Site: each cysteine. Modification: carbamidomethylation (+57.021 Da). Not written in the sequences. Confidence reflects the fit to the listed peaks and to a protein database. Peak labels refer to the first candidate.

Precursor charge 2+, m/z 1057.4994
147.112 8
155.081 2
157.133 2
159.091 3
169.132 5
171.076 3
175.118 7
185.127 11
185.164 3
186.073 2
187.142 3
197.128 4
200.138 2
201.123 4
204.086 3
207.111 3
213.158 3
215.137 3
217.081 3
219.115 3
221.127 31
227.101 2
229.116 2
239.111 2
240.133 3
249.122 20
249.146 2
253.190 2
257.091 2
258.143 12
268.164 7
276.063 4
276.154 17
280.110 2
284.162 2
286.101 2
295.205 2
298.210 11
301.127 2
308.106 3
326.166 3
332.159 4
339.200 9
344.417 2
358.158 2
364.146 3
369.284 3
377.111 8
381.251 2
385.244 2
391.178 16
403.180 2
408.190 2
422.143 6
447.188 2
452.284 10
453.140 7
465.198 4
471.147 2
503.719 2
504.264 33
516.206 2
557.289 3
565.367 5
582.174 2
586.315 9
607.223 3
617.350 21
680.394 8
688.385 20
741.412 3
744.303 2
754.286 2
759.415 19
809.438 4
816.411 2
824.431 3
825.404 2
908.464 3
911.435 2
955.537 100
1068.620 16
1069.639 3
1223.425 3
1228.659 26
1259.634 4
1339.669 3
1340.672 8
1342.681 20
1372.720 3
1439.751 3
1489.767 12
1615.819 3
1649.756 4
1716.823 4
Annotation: [(147.11, "y1"), (157.13, "int(AI-28)"), (169.13, "int(PV-28)"), (185.13, "int(AI)"), (197.13, "int(PV)"), (201.12, "int(LD-28)"), (217.08, "int(TD)"), (221.13, "a2"), (229.12, "int(LD)"), (249.12, "b2"), (258.14, "y2-18"), (268.16, "int(PVA)"), (276.06, "int(DC)"), (276.15, "y2"), (280.11, "int(CF-28)"), (298.21, "int(AIL)"), (308.11, "int(CF)"), (332.16, "b3-18"), (339.20, "int(PVAA)"), (358.16, "int(LDE)"), (364.15, "int(FTD)"), (377.11, "int(TDC)"), (381.25, "int(LPVA)"), (391.18, "y3"), (447.19, "b4-18"), (452.28, "int(PVAAI)"), (465.20, "b4"), (504.26, "y4"), (565.37, "int(PVAAIL)"), (582.17, "int(CFNC)"), (607.22, "b5-18"), (617.35, "y5"), (688.39, "y6"), (741.41, "y7-18"), (754.29, "b6-18"), (759.42, "y7"), (816.41, "y14-18(2+)"), (825.40, "y14(2+)"), (955.54, "y9"), (1068.62, "y10"), (1228.66, "y11"), (1342.68, "y12"), (1489.77, "y13")]
Putative IDs:
1. TFTDCFNCLPVAAILDEK	0.99
Modifications: only the fixed ones | Molecular formula: C93H144N22O30S2 | Mass error: -0.8 ppm | Bond coverage: 14 of 17 | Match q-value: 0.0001 | Neutral mass: 2112.984 Da | Residues whose order the peaks leave open: T1-F2, T3-D4, P10-V11

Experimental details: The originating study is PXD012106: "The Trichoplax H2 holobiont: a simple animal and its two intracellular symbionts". Organism of origin: Trichoplax sp. H2. Sample conditions: material: whole animals. The sample was digested using trypsin. The mass spectrometer used was Q Exactive, with HCD as the fragmentation method.